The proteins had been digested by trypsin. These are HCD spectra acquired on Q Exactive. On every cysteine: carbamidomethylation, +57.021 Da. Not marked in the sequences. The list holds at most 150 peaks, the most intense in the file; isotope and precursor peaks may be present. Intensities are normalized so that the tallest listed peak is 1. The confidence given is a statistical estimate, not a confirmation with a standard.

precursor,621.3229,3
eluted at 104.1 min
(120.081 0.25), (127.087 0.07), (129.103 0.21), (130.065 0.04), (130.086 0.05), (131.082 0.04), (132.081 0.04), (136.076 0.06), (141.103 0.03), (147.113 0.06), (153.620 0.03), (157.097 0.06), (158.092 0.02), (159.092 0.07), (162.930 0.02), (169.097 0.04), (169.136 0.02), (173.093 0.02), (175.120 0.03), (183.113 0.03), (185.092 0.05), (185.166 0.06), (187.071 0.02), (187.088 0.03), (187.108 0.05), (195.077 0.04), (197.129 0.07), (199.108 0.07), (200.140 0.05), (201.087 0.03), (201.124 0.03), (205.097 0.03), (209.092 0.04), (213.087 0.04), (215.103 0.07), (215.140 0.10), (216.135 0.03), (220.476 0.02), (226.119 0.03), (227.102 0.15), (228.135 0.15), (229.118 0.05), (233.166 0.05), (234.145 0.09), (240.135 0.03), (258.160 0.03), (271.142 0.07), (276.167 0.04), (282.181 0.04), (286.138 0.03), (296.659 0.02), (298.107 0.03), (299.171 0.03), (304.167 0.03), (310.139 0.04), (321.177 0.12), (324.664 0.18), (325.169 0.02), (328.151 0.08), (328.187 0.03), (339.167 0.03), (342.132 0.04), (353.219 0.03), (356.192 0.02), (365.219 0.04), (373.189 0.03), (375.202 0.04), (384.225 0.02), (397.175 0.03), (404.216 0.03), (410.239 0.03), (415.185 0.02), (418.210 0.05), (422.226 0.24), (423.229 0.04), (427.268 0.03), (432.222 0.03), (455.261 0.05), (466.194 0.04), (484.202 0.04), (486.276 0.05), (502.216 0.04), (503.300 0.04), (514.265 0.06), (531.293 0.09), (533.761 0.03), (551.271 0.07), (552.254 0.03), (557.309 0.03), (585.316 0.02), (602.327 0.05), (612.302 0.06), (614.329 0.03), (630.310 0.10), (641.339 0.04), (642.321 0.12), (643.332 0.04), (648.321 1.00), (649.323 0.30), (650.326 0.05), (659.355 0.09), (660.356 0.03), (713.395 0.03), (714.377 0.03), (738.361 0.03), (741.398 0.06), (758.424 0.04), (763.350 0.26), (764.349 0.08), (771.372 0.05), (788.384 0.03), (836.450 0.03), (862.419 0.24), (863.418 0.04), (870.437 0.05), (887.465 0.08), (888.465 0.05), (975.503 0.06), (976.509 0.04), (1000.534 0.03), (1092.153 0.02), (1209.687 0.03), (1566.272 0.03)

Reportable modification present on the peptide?
No modification to report.

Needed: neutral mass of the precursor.
1860.947 Da = 3 × (m/z − 1.00728).

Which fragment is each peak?
* 147.113 = y1 +K
* 234.145 = y2 +S
* 321.177 = y3 +S
* 422.226 = y4 +T
* 551.271 = y5 +E
* 648.321 = y6 +P
* 324.664 = y6^2
* 763.350 = y7 +D
* 862.419 = y8 +V
* 975.503 = y9 +I
* 205.097 = b2 +FG
* 304.167 = b3 +V
* 418.210 = b4 +N
* 531.293 = b5 +L
* 602.327 = b6 +A
* 659.355 = b7 +G
* 758.424 = b8 +V
* 887.465 = b9 +E
* 129.103 = y1-H2O
* 130.086 = y1-NH3
* 216.135 = y2-H2O
* 404.216 = y4-H2O
* 630.310 = y6-H2O
* 187.088 = b2-H2O
* 514.265 = b5-NH3
* 641.339 = b7-H2O
* 642.321 = b7-NH3
* 741.398 = b8-NH3
* 870.437 = b9-NH3
* 503.300 = a5
* 157.097 = internal GV
* 185.092 = internal DP-CO
* 187.108 = internal VD-CO
* 199.108 = internal PE-CO
* 200.140 = internal NL-CO
* 201.124 = internal VE-CO
* 209.092 = internal PE-H2O
* 213.087 = internal DP
* 215.103 = internal VD
* 227.102 = internal PE
* 228.135 = internal NL
* 229.118 = internal VE
* 271.142 = internal GVN
* 286.138 = internal GVE
* 299.171 = internal NLA
* 310.139 = internal PET-H2O
* 328.151 = internal PET
* 328.187 = internal IVD
* 342.132 = internal DPE
* 356.192 = internal NLAG
* 384.225 = internal GVNL
* 415.185 = internal PETS
* 502.216 = internal PETSS
* 120.081 = Imm-F
* 325.169 = y6^2 iso1
* 423.229 = y4 iso1
* 649.323 = y6 iso1
* 650.326 = y6 iso2
* 660.356 = b7 iso1
* 764.349 = y7 iso1
* 863.418 = y8 iso1
* 888.465 = b9 iso1
* 976.509 = y9 iso1

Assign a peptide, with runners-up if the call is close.
1. FGVNLAGVEIVDPETSSK: very high, 99%

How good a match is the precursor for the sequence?
From the calculated m/z, 621.3229, an error of 0.0 ppm follows.

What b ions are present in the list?
b2, b3, b4, b5, b6, b7, b8 and b9.

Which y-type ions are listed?
y1, y2, y3, y4, y5, y6, y7, y8 and y9.